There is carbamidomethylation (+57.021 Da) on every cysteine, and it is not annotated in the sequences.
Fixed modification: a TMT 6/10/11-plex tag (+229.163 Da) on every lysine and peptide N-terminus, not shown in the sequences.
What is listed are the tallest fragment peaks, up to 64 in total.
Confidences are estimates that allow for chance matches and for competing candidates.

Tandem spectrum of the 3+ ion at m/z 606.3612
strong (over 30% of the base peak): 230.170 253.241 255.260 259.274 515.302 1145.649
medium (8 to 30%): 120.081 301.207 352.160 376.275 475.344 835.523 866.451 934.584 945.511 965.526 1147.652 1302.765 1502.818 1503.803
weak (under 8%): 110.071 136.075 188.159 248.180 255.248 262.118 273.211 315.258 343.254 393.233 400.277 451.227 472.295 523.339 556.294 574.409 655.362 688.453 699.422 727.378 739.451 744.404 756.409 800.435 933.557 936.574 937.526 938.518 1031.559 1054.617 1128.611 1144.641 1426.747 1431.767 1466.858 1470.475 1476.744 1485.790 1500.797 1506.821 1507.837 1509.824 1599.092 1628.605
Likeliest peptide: AVDPDRVFNVVK (99%)
Mods: only the fixed ones
Mass error: +0.3 ppm
Taxon: Mytilus galloprovincialis
Observed mass: 1816.062 Da
Assignments: 376.275 y1, 475.344 y2, 574.409 y3, 688.453 y4, 835.523 y5, 934.584 y6, 1302.765 y9, 301.207 b1, 400.277 b2, 515.302 b3, 727.378 b5, 866.451 b6-NH3, 965.526 b7-NH3, 273.211 a1, 120.081 F immonium, 230.170 intact tag

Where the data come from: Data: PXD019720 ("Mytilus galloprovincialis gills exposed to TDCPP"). Sample origin: Mytilus galloprovincialis. The sample: run type: fraction series; material: gills; mixed conditions: control, solvent control (acetone) and TDCPP 10 µg/L at 7 and 28 days; extract: high pH reversed-phase peptide fraction; fraction: fraction 6. Cleavage enzyme: trypsin. Note that the instrument was LTQ Orbitrap Elite.